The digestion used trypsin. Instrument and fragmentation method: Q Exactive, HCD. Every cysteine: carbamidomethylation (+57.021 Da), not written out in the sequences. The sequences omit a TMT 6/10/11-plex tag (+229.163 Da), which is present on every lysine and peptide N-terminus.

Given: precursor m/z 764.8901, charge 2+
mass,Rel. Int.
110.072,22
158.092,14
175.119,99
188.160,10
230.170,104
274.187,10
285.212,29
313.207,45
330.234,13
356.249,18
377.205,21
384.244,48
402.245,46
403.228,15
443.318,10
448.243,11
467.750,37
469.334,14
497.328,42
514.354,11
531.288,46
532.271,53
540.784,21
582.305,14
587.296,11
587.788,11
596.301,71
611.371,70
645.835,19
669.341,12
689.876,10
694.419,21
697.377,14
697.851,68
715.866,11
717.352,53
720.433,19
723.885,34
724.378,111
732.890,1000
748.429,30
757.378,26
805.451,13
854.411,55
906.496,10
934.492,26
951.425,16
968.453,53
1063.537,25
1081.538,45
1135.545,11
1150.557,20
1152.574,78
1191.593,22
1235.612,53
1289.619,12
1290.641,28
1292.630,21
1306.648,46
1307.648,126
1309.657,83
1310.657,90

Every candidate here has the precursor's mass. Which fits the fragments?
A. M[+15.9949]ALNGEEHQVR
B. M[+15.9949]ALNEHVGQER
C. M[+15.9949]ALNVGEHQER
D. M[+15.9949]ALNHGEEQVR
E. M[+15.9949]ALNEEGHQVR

D, that is, M[+15.9949]ALNHGEEQVR. Matches among the b and y ions: 9 for A, 7 for B, 7 for C, 11 for D and 9 for E.

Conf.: 0.99
Ion assignments:
Imm-H	110.072
y1-NH3	158.092
y1	175.119
whole tag	230.170
y2	274.187
b1	377.205
b2-CH4SO	384.244
y3	402.245
b2	448.243
b3-CH4SO	497.328
y4	531.288
y9-H2O 2+	532.271
b4-CH4SO	611.371
y6	717.352
precursor-CH4SO 2+	732.890
b5-CH4SO	748.429
b6-CH4SO	805.451
y7	854.411
b7-CH4SO	934.492
y8-NH3	951.425
y8	968.453
y9-H2O	1063.537
y9	1081.538
y10-NH3	1135.545
y10	1152.574
b9-CH4SO	1191.593